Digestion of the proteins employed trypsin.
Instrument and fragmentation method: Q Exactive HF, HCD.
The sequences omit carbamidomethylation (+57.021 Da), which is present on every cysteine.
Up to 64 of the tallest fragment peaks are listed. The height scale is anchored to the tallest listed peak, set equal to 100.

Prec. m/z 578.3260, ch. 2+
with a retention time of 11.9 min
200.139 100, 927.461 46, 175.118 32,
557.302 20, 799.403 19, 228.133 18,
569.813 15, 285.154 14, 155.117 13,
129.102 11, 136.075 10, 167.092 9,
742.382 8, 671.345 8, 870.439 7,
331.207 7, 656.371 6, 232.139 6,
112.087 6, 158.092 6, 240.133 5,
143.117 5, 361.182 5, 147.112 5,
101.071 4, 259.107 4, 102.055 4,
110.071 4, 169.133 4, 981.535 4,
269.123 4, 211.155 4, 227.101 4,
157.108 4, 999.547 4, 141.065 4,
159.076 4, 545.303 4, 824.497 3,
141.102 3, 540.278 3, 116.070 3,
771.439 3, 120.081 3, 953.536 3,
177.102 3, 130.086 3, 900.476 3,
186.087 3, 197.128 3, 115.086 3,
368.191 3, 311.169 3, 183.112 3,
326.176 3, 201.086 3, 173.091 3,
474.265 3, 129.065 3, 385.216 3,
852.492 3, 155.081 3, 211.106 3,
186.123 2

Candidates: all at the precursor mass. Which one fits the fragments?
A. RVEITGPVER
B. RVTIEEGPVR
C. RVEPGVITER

Answer: A

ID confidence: very high
Peak labels:
mz,ion
102.055,Imm-E
112.087,Imm-R-NH3
157.108,y_1-H2O
158.092,y_1-NH3
175.118,y_1
368.191,b_3-NH3
385.216,b_3
540.278,y_5-NH3
557.302,y_5
569.813,p-NH3^2+
656.371,b_6
771.439,y_7
824.497,a_8
852.492,b_8
900.476,y_8
953.536,a_9
981.535,b_9
999.547,y_9